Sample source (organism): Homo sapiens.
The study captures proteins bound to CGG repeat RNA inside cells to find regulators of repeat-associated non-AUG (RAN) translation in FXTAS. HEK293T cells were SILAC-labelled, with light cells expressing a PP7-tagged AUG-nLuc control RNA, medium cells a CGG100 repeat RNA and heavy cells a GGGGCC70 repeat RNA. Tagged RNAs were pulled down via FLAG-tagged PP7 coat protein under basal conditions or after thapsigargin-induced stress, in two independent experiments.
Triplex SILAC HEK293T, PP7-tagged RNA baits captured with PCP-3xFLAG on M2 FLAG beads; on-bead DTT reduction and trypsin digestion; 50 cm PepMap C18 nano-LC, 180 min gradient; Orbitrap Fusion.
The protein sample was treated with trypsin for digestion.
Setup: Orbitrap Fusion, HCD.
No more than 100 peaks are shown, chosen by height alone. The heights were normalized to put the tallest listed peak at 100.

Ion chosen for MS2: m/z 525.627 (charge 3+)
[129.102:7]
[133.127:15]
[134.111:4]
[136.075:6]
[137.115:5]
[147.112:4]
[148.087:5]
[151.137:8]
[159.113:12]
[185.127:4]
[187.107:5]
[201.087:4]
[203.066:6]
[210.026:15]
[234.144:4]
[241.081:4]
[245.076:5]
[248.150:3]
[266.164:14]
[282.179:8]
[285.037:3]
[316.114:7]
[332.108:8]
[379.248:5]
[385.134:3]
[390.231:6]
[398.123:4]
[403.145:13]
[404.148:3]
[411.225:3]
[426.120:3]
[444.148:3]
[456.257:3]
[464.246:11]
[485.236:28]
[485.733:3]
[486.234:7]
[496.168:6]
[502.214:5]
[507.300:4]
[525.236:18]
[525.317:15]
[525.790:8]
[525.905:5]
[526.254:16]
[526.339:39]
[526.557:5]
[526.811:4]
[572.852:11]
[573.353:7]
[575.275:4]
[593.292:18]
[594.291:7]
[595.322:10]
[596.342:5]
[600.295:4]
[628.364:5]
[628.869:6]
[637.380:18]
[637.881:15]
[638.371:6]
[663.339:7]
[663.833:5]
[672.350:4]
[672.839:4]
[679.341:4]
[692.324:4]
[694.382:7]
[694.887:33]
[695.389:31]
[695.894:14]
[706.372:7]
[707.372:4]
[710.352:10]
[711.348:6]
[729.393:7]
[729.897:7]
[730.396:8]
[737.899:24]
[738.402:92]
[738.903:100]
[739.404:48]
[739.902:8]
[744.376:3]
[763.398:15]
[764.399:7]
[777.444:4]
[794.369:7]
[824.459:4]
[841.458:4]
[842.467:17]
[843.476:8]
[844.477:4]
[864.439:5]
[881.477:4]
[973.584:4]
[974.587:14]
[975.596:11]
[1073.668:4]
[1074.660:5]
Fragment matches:
- y1-18, 133.127
- y1-17, 134.111
- y1, 151.137
- a2, 159.113
- b2, 187.107
- y2-18, 248.150
- y2, 266.164
- int(DEA), 316.114
- int(SDE), 332.108
- y3, 379.248
- int(SDEA), 403.145
- int(SDEA) iso1, 404.148
- b5, 502.214
- y10^2, 572.852
- y10^2 iso1, 573.353
- y5, 595.322
- y11-18^2, 628.364
- y11-17^2, 628.869
- y11^2, 637.380
- y11^2 iso1, 637.881
- y12^2, 694.887
- y12^2 iso1, 695.389
- y12^2 iso2, 695.894
- y6, 710.352
- y13-18^2, 729.393
- y13-17^2, 729.897
- y13-17^2 iso1, 730.396
- y13^2, 738.402
- y13^2 iso1, 738.903
- y13^2 iso2, 739.404
- y13^2 iso3, 739.902
- y7-18, 824.459
- y7, 842.467
- y7 iso1, 843.476
- y7 iso2, 844.477
- y8, 974.587
- y8 iso1, 975.596
- y9, 1073.668
ID: VSDEAVK(+4.03)K(+4.03)DSELDK(+4.03)
Confidence: firm, 99%
Runners-up: none found
PTMs: a SILAC label on K7, a SILAC label on K8 and a SILAC label on K14
Molecular formula: C65H99[2H]12N17O27
Theoretical neutral mass: 1573.8589 Da
Bonds covered: 12 of 13
Source protein: Protein phosphatase 1B (PPM1B, O75688)
Species: Homo sapiens
Order not fixed by the main ion series: S10-E11